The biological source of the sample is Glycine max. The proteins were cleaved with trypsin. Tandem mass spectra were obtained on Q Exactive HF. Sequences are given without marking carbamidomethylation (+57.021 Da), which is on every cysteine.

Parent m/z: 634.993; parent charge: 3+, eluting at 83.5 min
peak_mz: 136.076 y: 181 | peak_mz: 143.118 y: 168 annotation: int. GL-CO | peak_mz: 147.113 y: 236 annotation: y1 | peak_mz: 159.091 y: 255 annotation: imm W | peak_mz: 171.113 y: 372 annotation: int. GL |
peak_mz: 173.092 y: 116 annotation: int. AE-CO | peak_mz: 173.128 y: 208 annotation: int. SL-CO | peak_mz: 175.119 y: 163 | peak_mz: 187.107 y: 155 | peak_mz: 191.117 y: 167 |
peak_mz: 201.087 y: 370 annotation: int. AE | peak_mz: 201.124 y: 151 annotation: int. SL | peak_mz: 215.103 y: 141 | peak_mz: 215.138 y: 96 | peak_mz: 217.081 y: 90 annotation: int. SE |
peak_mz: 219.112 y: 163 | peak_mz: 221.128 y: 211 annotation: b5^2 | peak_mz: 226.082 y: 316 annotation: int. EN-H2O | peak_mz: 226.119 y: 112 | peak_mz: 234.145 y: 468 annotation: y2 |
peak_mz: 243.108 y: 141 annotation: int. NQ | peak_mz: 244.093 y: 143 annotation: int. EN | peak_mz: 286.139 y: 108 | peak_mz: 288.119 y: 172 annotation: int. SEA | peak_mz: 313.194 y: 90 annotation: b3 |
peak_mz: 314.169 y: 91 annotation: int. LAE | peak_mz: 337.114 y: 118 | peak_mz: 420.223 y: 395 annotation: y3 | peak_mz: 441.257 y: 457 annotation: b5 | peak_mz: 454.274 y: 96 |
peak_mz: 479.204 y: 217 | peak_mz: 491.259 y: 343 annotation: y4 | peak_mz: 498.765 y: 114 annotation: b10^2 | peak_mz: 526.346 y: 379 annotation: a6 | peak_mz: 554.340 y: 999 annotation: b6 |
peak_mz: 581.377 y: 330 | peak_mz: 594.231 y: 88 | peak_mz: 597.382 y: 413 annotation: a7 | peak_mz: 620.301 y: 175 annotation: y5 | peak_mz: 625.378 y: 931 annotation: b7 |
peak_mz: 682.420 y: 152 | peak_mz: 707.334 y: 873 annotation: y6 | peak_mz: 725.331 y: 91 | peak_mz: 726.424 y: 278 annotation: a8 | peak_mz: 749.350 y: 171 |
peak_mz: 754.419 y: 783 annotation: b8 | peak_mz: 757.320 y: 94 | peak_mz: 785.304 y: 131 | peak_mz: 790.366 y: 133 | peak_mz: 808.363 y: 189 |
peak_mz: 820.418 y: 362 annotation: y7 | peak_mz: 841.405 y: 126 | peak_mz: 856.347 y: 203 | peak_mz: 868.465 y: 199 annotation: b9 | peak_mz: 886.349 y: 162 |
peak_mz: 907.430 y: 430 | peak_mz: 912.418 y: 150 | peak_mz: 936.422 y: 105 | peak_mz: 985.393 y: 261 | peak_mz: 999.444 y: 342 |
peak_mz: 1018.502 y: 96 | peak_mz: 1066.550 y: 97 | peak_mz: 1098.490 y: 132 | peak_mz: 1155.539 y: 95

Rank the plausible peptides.
RVGAGLAENQSLSEAWSK
Match probability: 0.99